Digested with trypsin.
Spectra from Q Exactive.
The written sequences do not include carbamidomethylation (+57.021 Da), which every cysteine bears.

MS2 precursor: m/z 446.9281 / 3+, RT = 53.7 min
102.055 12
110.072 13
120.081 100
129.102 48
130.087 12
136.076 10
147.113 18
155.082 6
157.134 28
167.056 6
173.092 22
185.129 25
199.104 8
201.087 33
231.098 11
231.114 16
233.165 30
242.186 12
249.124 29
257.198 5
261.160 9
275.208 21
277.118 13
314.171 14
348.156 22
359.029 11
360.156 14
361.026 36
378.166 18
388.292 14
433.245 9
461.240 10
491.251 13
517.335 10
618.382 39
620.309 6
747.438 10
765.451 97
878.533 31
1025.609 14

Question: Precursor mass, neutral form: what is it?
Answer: The expression (m/z − 1.00728) × 3 evaluates to 1337.762 Da.

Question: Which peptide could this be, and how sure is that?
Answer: IAEFIFTEIKK (prob. 0.99)

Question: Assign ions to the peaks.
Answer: 120.081 (F immonium); 765.451 (y_6); 129.102 (y_1-H2O); 618.382 (y_5); 201.087 (int AE); 878.533 (y_7); 233.165 (int FI-CO); 249.124 (int FT); 157.134 (a_2); 185.129 (b_2); 348.156 (int AEF); 173.092 (int AE-CO); 275.208 (y_2); 147.113 (y_1); 378.166 (int FTE); 231.114 (int FT-H2O); 314.171 (b_3); 1025.609 (y_8); 388.292 (y_3); 360.156 (int FTE-H2O); 277.118 (int EF); 491.251 (int IFTE); 242.186 (int IK); 102.055 (E immonium); 130.087 (y_1-NH3); 231.098 (int TE); 517.335 (y_4); 461.240 (b_4); 747.438 (y_6-H2O); 261.160 (int FI); 433.245 (a_4); 257.198 (y_2-H2O)

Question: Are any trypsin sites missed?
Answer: Yes: after K10 (1 in all).

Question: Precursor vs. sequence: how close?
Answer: +2.2 ppm, based on a calculated m/z of 446.9271.

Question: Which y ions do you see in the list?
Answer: y1, y2, y3, y4, y5, y6, y7 and y8.

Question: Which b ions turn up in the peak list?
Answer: b2, b3 and b4.